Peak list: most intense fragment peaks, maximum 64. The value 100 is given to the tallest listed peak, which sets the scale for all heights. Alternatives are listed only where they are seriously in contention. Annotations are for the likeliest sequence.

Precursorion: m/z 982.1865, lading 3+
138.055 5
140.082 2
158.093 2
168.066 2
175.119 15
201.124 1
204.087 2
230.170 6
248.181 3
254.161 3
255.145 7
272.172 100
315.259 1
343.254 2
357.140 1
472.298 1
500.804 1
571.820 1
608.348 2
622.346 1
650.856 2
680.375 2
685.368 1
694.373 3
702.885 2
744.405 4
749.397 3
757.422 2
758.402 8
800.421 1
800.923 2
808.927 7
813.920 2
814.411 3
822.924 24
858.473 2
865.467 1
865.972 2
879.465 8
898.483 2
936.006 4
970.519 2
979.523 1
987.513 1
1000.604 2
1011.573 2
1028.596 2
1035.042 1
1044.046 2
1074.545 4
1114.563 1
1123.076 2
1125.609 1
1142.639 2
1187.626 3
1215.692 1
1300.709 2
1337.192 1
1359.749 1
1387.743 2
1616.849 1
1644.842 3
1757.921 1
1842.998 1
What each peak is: 158.093 [y1-NH3+] | 175.119 [y1+] | 201.124 [int LS] | 230.170 [tag ion] | 254.161 [y2-H2O+] | 255.145 [y2-NH3+] | 272.172 [y2+] | 315.259 [a1+] | 343.254 [b1+] | 472.298 [b2+] | 571.820 [b8++] | 622.346 [b9++] | 650.856 [b10++] | 685.368 [b11-H2O++] | 694.373 [b11++] | 749.397 [b12-H2O++] | 757.422 [y7+] | 758.402 [b12++] | 813.920 [b13-H2O++] | 814.411 [b13-NH3++] | 822.924 [b13++] | 879.465 [b14++] | 898.483 [b6-NH3+] | 936.006 [b15++] | 970.519 [b16-H2O++] | 979.523 [b16++] | 987.513 [y9+] | 1000.604 [a7+] | 1011.573 [b7-NH3+] | 1028.596 [b7+] | 1035.042 [b17-H2O++] | 1044.046 [b17++] | 1074.545 [y10+] | 1114.563 [b19-NH3++] | 1123.076 [b19++] | 1125.609 [b8-NH3+] | 1142.639 [b8+] | 1187.626 [y11+] | 1300.709 [b10+] | 1337.192 [b23++] | 1359.749 [a11+] | 1387.743 [b11+] | 1616.849 [a13+] | 1644.842 [b13+] | 1757.921 [b14+]
Best candidate: [TMT6plex]-IERETGINTGSQELLSETGISLDPR
Certainty: 0.99
Modified residues: a TMT 6/10/11-plex tag on the N-terminus
Molecular formula: C121[13C]4H211N34[15N]O46
Calculated monoisotopic mass: 2943.5352 Da
Bonds covered: 17 of 24
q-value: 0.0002
Precursor neutral mass: 2943.538 Da

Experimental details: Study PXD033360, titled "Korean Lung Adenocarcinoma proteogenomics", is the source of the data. The biological source of the sample is Homo sapiens. Sample details: material: lung tissue; clinical group: never-smoker lung adenocarcinoma without EGFR or ALK alteration; extract: tryptic peptides, high-pH reversed-phase fraction, global proteome; fraction: 1. Digestion: trypsin. Fragmentation was carried out by HCD, with Q Exactive as the instrument.